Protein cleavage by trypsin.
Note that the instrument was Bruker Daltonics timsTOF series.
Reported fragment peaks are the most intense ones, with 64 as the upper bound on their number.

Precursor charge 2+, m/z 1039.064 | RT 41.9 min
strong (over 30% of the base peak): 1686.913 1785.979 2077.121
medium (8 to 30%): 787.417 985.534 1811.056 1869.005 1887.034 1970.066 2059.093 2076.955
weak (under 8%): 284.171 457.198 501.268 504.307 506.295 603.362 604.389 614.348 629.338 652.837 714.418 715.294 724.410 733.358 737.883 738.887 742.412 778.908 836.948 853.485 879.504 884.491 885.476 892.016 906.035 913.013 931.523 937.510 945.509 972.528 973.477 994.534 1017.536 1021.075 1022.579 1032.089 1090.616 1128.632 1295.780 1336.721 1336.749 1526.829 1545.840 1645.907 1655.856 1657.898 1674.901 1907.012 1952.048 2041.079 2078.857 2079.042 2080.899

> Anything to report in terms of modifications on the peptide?
No, none.

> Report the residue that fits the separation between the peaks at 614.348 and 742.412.
Observed difference: 128.064. Matching residue: glutamine (Q). Residue mass: 128.059.

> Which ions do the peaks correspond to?
y5 (504.31), y6 +V (603.36), y19 (1907.01), b6 (501.27), b7 +I (614.35), b8 +Q (742.41), b15++ (737.88), b16++ +V (787.42), b17 +L (1686.91), b18 +V (1785.98), b19 +T (1887.03), b20++ +T (994.53), y19-NH3++ (945.51), b8-H2O (724.41), b16-NH3++ (778.91), b18-H2O++ (884.49), b19-H2O (1869.01), b20-H2O (1970.07), b20-H2O++ (985.53), precursor (2077.12)

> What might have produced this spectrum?
1) IGTTGAIQPHINVGDVLVTTA	confident

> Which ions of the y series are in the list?
y5, y6 and y19.

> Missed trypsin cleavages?
No missed sites.